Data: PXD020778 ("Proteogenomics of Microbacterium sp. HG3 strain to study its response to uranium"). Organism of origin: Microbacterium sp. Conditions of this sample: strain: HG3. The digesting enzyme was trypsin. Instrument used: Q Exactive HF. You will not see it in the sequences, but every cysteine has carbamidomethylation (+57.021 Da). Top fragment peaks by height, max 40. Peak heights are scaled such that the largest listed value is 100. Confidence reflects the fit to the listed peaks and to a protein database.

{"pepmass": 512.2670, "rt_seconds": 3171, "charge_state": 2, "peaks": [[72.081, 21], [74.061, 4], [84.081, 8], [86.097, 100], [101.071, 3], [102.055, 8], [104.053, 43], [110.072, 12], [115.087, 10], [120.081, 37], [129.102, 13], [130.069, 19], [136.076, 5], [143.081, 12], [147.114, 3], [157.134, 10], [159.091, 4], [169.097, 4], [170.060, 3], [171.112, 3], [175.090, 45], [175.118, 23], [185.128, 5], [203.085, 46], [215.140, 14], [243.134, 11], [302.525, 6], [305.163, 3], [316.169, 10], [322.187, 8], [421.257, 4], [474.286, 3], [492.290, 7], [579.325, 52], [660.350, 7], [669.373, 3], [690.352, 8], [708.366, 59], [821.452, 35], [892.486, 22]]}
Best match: MAIESAVFR 99%
PTMs: none; Formula: C45H74N12O13S; Theoretical neutral mass: 1022.5219 Da; Error: -2.4 ppm; Share of listed intensity explained: 83%; Bonds covered: 8 of 8; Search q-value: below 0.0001; Precursor neutral mass: 1022.519 Da
Ion assignments: 72.081: immonium V, 86.097: immonium L/I, 102.055: immonium E, 104.053: immonium M, 120.081: immonium F, 157.134: int. AI-CO, 171.112: int. AV, 175.090: a(2), 175.118: y(1), 185.128: int. AI, 203.085: b(2), 215.140: int. IE-CO, 243.134: int. IE, 305.163: y(2)-NH3, 316.169: b(3), 322.187: y(2), 421.257: y(3), 492.290: y(4), 579.325: y(5), 690.352: y(6)-H2O, 708.366: y(6), 821.452: y(7), 892.486: y(8)